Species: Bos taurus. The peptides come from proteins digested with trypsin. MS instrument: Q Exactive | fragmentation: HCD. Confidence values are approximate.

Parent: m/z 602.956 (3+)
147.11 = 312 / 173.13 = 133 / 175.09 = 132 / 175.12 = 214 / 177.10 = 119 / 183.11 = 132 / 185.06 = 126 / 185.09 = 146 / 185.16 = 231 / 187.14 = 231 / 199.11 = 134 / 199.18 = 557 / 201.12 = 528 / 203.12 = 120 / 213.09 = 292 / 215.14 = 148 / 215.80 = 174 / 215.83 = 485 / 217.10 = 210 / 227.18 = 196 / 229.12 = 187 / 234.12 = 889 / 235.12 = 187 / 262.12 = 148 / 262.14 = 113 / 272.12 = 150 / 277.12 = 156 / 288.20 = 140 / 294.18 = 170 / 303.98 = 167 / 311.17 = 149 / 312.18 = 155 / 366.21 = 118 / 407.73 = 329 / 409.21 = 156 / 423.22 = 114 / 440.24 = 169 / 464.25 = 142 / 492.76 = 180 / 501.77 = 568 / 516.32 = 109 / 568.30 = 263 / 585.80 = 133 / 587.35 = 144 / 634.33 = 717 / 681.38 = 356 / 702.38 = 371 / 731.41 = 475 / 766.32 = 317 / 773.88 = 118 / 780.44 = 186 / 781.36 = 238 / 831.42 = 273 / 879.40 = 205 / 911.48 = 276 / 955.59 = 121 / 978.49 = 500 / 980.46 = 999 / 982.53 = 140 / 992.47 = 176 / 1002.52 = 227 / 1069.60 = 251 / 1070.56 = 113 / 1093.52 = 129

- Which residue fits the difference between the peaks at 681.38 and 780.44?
  They sit 99.06 apart, and that matches valine (V) (residue mass 99.07).

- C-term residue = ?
  R = arginine.

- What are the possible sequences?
  NFYDPTSAMVLQQHR
Chance of being right: 99%

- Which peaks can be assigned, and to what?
  - y1, 175.12
- a2, 234.12
- b2, 262.12
- y2, 312.18
- y3, 440.24
- y4, 568.30
- y10 2+, 585.80
- y11 2+, 634.33
- y5, 681.38
- y6, 780.44
- y7, 911.48
- y8, 982.53

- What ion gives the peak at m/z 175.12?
  m/z 175.12 = y1; the last residue (R), charge 1+.

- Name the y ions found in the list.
  y1, y2, y3, y4, y5, y6, y7, y8, y10 and y11.

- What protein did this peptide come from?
  Piwi-like protein 2 (PIWIL2, A0AAA9TFZ3), residues 429 to 443.